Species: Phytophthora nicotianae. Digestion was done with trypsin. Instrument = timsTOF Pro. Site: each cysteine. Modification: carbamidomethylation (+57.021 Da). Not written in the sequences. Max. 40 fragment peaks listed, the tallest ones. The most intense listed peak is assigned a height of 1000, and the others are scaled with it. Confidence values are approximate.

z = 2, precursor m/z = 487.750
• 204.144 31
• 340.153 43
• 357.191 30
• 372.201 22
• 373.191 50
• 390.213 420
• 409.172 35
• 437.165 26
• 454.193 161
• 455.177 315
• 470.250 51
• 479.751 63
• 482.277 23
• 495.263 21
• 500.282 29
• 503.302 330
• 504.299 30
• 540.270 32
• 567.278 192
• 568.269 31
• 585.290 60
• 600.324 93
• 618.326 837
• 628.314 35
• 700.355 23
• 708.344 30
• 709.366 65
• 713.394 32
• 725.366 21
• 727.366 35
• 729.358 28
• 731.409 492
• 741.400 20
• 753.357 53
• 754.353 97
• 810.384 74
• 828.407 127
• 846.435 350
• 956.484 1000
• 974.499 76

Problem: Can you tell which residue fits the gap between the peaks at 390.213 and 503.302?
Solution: Observed difference: 113.089. Matching residue: leucine or isoleucine (L/I). Residue mass: 113.084.

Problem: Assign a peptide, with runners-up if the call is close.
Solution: QDLDLWGK
Conf.: high, 99%
Next best: -

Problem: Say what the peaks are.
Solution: [(340.15, "b3-NH3"), (357.19, "int LWG"), (372.20, "y3-H2O"), (373.19, "y3-NH3"), (390.21, "y3"), (454.19, "b4-H2O"), (455.18, "b4-NH3"), (503.30, "y4"), (567.28, "b5-H2O"), (568.27, "b5-NH3"), (585.29, "b5"), (600.32, "y5-H2O"), (618.33, "y5"), (713.39, "y6-H2O"), (731.41, "y6"), (753.36, "b6-H2O"), (810.38, "b7-H2O"), (846.44, "y7"), (974.50, "prec")]

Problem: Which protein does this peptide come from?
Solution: Clathrin heavy chain (L915_08423, W2GVQ7), residues 959 to 966 (not unique: other genes encoding it, 1).

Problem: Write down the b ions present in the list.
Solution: b5.